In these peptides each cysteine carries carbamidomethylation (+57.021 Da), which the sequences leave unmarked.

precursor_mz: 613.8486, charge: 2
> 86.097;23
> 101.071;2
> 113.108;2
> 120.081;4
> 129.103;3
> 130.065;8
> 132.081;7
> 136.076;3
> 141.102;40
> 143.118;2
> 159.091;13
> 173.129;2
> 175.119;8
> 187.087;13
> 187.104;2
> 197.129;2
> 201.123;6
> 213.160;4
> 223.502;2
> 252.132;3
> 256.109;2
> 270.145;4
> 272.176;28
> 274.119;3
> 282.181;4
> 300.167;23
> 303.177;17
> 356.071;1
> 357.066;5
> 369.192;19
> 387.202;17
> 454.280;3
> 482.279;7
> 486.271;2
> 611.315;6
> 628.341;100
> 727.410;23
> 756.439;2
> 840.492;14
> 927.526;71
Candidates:
1. LWSLVPVEQR	very strong
Molecular formula: C57H91N15O15; Precursor error: +0.6 ppm; Share of listed intensity explained: 78%; Cleavages seen: 6 of 9; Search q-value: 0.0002; Species: Verticillium dahliae; Neutral mass: 1225.683 Da
Peak labels: 175.119 (y(1)); 303.177 (y(2)); 628.341 (y(5)); 727.410 (y(6)); 840.492 (y(7)); 927.526 (y(8)); 300.167 (b(2)); 387.202 (b(3)); 611.315 (y(5)-NH3); 369.192 (b(3)-H2O); 482.279 (b(4)-H2O); 272.176 (a(2)); 173.129 (int. SL-CO); 197.129 (int. VP); 201.123 (int. SL); 213.160 (int. LV); 256.109 (int. WS-H2O); 274.119 (int. WS); 486.271 (int. WSLV); 86.097 (immonium L/I); 101.071 (immonium Q); 159.091 (immonium W)

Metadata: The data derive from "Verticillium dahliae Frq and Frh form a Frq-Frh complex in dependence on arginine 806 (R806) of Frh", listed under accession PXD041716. The material is from Verticillium dahliae JR2. Sample details: strain: JR2; material: mycelium; medium: simulated xylem medium; time: 2 days; extract: GFP pull-down eluate. Peptides were produced with trypsin as the protease. Instrument = Q Exactive HF. Where isotope peaks gave a fragment's charge, it was converted to its singly charged m/z.